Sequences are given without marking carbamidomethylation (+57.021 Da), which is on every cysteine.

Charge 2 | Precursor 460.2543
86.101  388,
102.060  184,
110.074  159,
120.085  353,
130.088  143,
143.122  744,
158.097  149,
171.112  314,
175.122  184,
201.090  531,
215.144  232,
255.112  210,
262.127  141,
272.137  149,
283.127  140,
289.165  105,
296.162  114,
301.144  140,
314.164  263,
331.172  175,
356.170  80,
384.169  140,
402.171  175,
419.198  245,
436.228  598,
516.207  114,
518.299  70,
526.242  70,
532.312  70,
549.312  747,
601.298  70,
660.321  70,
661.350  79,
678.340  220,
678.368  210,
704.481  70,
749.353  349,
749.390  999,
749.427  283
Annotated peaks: {"b2": 171.112, "y1": 175.122, "y2-NH3": 272.137, "y2": 289.165, "y5-NH3 2+": 331.172, "y3-NH3": 419.198, "y3": 436.228, "y4": 549.312, "y5": 678.368, "y6": 749.390}
Proposed sequence: AVAEIFNR (99%)
Chemical formula: C41H66N12O12; Theoretical neutral mass: 918.4923 Da; Share of listed intensity explained: 39%; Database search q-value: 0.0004; Protein: Flagellar motor switch protein FliG (fliG, O25119); Precursor neutral mass: 918.494 Da

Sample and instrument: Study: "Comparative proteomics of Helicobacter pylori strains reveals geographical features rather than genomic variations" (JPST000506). Recorded for this sample: organism: Helicobacter pylori. Proteins were proteolysed with trypsin.